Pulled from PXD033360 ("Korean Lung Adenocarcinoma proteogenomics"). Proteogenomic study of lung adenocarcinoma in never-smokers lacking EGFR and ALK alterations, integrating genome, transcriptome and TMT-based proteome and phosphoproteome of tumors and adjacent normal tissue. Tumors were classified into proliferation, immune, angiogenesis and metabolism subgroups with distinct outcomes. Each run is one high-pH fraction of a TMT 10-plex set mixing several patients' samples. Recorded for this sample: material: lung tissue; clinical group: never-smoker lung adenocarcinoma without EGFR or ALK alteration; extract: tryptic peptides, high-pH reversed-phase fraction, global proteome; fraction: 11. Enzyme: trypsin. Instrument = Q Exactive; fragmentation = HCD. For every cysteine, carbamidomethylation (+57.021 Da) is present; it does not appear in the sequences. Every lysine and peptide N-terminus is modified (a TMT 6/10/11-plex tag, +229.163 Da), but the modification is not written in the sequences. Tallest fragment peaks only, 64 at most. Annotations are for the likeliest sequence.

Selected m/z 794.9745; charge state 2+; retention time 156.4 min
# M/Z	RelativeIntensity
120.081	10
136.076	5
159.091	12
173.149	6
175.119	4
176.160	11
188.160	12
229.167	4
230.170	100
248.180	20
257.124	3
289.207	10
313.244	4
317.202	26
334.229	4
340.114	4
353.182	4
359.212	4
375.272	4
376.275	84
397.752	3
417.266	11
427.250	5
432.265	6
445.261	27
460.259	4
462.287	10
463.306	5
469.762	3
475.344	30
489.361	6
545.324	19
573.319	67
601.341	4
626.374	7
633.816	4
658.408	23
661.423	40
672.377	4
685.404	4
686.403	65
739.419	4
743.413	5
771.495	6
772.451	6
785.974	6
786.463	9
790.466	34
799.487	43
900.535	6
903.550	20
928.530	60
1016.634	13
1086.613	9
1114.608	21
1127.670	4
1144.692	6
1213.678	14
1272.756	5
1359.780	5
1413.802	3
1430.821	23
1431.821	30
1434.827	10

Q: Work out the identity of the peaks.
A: {"159.091": "imm. W", "230.170": "tag ion", "257.124": "QQ internal", "289.207": "a1", "317.202": "b1", "376.275": "y1", "417.266": "a2", "427.250": "b2-H2O", "445.261": "b2", "475.344": "y2", "545.324": "a3", "573.319": "b3", "658.408": "a4", "661.423": "y3", "686.403": "b4", "771.495": "a5", "772.451": "y4-H2O", "785.974": "precursor-H2O²⁺", "786.463": "precursor-NH3²⁺", "790.466": "y4", "799.487": "b5", "900.535": "a6", "903.550": "y5", "928.530": "b6", "1016.634": "y6", "1086.613": "a7", "1114.608": "b7", "1127.670": "y7-NH3", "1144.692": "y7", "1213.678": "b8", "1272.756": "y8"}

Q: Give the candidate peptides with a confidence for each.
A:
  SQQLIEWVK (confidence 99%)

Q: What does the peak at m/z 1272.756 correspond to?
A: The peak at m/z 1272.756 comes from y8, that is, the last 8 residues (QQLIEWVK), charge 1+.

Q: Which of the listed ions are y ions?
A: y1, y2, y3, y4, y5, y6, y7 and y8.